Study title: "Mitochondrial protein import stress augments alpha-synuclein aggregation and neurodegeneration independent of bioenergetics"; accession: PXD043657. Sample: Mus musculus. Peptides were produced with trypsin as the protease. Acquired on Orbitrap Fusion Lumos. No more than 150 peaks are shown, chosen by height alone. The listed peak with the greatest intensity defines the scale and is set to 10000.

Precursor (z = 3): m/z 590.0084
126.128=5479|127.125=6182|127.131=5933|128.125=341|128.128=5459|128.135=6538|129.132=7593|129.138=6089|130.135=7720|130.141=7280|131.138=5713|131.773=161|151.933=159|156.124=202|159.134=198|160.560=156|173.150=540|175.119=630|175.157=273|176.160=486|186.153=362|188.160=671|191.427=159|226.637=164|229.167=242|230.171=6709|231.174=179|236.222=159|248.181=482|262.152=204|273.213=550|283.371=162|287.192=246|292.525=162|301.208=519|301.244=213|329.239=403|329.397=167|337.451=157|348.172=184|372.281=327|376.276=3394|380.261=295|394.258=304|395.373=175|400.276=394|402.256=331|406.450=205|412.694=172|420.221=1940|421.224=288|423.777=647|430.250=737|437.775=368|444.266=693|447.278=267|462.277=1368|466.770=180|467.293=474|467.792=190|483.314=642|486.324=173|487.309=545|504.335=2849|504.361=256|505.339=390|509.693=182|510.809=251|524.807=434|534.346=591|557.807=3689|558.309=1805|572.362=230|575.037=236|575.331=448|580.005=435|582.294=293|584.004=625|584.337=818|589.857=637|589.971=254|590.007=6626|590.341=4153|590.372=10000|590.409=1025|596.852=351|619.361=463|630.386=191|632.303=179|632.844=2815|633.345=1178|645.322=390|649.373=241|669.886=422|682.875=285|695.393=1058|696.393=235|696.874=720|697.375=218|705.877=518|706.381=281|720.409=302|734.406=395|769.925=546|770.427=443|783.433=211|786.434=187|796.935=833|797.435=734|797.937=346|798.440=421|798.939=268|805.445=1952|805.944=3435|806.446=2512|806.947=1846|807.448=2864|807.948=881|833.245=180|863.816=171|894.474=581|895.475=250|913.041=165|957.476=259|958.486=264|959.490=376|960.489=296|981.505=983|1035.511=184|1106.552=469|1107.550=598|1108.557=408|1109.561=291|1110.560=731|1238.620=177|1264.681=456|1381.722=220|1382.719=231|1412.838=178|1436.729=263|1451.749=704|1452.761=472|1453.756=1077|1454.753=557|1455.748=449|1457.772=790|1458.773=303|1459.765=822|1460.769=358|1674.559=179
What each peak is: 376.28 y1 +K[+229.1629], 504.34 y2 +Q, 619.36 y3 +D, 720.41 y4 +T, 807.45 y5 +S, 894.47 y6 +S, 981.51 y7 +S, 669.89 y8^2 +K[+229.1629], 734.41 y9^2 +E, 301.21 b1 +[+229.1629]-A, 430.25 b2 +E, 394.26 b3^2 +K[+229.1629], 437.78 b4^2 +S, 524.81 b6^2 +SS, 575.33 b7^2 +T, 1264.68 b8 +D, 632.84 b8^2, 696.87 b9^2 +Q, 486.32 y2-18, 487.31 y2-17, 273.21 a1, 402.26 a2, 584.00 precursor-18^3, 584.34 precursor-17^3, 590.01 precursor^3, 230.17 whole tag, 126.13 reporter ion, 127.13 reporter ion, 127.13 reporter ion, 128.13 reporter ion, 128.13 reporter ion, 128.14 reporter ion, 129.13 reporter ion, 129.14 reporter ion, 130.14 reporter ion, 130.14 reporter ion, 131.14 reporter ion, 231.17 whole tag isotope, 505.34 y2 isotope, 590.34 precursor^3 isotope, 633.35 b8^2 isotope, 697.38 b9^2 isotope, 895.48 y6 isotope
Peptide call: [+229.1629]-AEK[+229.1629]SSSTDQK[+229.1629]
ID confidence: high
Runners-up: none in contention
Monoisotopic mass: 1766.9983 Da; Precursor error: +2.9 ppm; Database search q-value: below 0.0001; Organism: Mus musculus; Measured neutral mass: 1767.003 Da; Order taken from the database: none